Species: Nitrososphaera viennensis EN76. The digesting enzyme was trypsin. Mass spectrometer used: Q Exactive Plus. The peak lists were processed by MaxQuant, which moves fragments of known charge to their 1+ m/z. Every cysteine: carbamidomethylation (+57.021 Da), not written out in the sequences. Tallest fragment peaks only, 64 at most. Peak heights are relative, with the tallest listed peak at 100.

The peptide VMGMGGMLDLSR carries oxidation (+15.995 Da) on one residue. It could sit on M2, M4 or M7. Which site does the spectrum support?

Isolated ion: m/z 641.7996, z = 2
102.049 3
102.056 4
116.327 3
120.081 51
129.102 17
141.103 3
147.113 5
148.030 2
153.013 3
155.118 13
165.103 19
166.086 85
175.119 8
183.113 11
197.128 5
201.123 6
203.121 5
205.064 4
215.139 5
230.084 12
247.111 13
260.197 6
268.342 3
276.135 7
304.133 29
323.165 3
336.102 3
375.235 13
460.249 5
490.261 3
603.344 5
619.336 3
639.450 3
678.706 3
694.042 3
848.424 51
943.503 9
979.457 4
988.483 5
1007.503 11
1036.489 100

The observation of b2 at 247.111, b3 at 304.133 and y10 at 1036.489 is consistent with M2 and inconsistent with M4. Ion(s) b3 at 304.133, y8 at 848.424 and y10 at 1036.489: match for M2, no match for M7. The peptide is VM[Oxidation]GMGGMLDLSR; the site is M2.

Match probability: 0.99
Peak identities: y1 = 175.119, b2-CH4SO = 183.113, internal LS = 201.123, internal M[Oxidation]G = 205.064, b2 = 247.111, a3 = 276.135, b3 = 304.133, internal M[Oxidation]GM = 336.102, y3 = 375.235, y4 = 490.261, y5 = 603.344, y8 = 848.424, y9 = 979.457, y10 = 1036.489